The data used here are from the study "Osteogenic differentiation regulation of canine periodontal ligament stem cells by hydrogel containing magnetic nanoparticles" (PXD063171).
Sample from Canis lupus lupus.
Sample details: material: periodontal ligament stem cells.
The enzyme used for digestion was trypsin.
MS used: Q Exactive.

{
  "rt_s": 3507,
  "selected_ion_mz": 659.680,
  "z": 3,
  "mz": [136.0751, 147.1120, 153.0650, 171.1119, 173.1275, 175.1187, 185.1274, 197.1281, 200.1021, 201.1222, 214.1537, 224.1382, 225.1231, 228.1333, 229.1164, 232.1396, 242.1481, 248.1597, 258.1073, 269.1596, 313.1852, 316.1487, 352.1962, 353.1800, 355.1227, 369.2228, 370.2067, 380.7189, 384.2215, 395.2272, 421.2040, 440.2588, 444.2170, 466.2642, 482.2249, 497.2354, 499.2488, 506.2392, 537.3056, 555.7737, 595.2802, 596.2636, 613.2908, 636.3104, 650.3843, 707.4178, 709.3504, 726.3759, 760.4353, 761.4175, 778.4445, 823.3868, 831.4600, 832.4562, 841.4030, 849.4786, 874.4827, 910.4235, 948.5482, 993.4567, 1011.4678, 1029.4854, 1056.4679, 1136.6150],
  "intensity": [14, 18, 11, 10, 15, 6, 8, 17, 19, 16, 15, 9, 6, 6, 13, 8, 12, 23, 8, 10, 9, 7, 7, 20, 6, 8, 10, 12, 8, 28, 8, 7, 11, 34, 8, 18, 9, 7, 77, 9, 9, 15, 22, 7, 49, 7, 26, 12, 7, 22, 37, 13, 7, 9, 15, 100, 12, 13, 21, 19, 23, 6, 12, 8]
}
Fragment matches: y1 +K 147.11, y2 +T 248.16, y3 +F 395.23, y4 +A 466.26, y5 +A 537.31, y6 +L 650.38, y7 +Q 778.44, y8 +A 849.48, y9 +V 948.55, b2 +QL 242.15, b3 +Q 370.21, b4 +E 499.25, b5 +N 613.29, b6 +L 726.38, b7 +D 841.40, b9 +ST 1029.49, y7-H2O 760.44, y7-NH3 761.42, y7-H2O²⁺ 380.72, y8-NH3 832.46, b2-H2O 224.14, b2-NH3 225.12, b3-H2O 352.20, b3-NH3 353.18, b4-NH3 482.22, b5-H2O 595.28, b5-NH3 596.26, b6-NH3 709.35, b7-H2O 823.39, b8-H2O 910.42, b9-H2O 1011.47, a2 214.15, int VA 171.11, int TV-CO 173.13, int LA 185.13, int AQ 200.10, int TV 201.12, int NL 228.13, int LD 229.12, int QE 258.11, int AQL 313.19, int LDS 316.15, int AQLA 384.22
First choice: QLQENLDSTVAQLAAFTK
Confidence: confident
Not ruled out: n/a
PTMs: none; Elemental formula: C86H141N23O30; Share of listed intensity explained: 79%; Bonds covered: 15 of 17; Order not shown by the fragments: Q1-L2, S8-T9